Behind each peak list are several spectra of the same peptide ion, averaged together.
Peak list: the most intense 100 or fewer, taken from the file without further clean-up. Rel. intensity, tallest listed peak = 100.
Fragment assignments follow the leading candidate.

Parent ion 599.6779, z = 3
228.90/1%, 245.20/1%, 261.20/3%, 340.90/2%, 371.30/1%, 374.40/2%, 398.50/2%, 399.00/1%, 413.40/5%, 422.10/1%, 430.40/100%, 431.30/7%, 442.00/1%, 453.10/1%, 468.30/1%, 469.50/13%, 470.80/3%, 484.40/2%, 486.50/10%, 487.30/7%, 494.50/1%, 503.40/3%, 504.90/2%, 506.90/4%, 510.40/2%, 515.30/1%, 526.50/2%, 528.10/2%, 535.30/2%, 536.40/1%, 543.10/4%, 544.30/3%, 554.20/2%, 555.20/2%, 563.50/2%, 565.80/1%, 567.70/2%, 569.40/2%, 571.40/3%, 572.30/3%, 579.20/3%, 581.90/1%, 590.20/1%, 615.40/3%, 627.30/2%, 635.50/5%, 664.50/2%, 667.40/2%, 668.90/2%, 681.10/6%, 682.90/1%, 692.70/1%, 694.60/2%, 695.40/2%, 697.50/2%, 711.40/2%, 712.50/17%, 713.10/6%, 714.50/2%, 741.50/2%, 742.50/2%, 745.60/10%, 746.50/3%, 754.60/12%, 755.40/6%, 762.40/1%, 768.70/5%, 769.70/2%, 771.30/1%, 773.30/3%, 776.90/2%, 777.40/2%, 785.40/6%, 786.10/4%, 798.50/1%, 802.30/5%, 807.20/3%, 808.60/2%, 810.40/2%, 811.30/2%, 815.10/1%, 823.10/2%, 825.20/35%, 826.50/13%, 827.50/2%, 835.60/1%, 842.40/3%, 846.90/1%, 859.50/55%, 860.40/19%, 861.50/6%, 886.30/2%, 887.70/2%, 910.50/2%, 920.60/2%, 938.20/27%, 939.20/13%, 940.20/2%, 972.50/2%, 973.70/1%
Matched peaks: 261.20 = y2, 615.40 = y6, 859.50 = y8, 430.40 = y8++, 972.50 = y9, 486.50 = y9++, 664.50 = y12++, 786.10 = y15++, 712.50 = b14++ or b7, 860.40 = y8 isotope
Assignment: IIDGAELLIPM[Oxidation]AGLINK
Confidence: 99%
Also possible: none close
Modifications: oxidation on M11; Monoisotopic mass: 1796.0118 Da; Matched intensity: 40%; Organism: Escherichia coli; Residues the ladder does not order: D3-A5, E6-L8, P10-M11, A12-I15, N16-K17

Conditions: The sample was prepared from Escherichia coli. Peptide fragmentation: CID. Fragment masses are of low resolution, good to about 0.5 m/z.